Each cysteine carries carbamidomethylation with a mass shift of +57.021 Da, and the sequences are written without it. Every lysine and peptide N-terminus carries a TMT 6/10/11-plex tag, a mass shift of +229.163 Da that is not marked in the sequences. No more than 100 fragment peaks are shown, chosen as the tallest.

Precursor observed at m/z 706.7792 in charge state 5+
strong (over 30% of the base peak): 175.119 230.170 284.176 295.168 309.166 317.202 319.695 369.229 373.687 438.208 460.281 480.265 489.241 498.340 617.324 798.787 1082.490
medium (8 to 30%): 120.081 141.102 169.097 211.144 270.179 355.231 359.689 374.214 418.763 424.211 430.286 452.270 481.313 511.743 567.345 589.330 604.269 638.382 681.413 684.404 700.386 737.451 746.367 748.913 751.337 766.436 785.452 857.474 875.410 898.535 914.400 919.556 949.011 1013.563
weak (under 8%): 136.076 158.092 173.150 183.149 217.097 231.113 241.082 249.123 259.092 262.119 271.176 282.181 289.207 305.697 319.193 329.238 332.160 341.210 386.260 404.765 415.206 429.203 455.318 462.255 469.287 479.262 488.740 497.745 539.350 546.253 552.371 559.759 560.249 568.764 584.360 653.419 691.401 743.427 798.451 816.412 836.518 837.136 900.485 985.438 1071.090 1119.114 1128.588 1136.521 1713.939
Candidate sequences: {"SYHEEFNPPKEPMKDDITGEPLIR": "99%"}
Mass error: +1.8 ppm
Matched intensity: 52%
Measured neutral mass: 3528.860 Da
Order taken from the database: P9-E11, P12-M13, G19-E20, P21-I23
Ions assigned:
480.265 b_2
373.687 b_4++
438.208 b_5++
309.166 b_3++
498.340 y_4
175.119 y_1
617.324 b_3
230.170 whole tag
798.787 y_17+++
317.202 b_1
898.535 y_8
452.270 a_2
120.081 imm. F
589.330 a_3
766.436 y_16+++
857.474 y_13++
746.367 b_4
1013.563 y_9
785.452 y_7
875.410 b_5
684.404 y_6
481.313 y_4-NH3
681.413 int(PPKE)
511.743 b_6++
211.144 int(PL)
568.764 b_7++
584.360 int(PKE)
462.255 b_2-H2O
271.176 y_2-NH3
136.076 imm. Y
1136.521 b_7
262.119 int(FN)
429.203 b_5-H2O++
816.412 int(PMKDD)
158.092 y_1-NH3
259.092 int(EE)
183.149 int(PL-CO)
1128.588 y_10
289.207 a_1
552.371 int(PPK)
455.318 int(PK)
559.759 b_7-H2O++
241.082 int(EE-H2O)
1713.939 y_13
560.249 b_7-NH3++
743.427 y_11++

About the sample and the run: Taxonomy: Mus musculus. Experimental condition: material: liver. The sample was digested using trypsin. Which instrument? Q Exactive HF.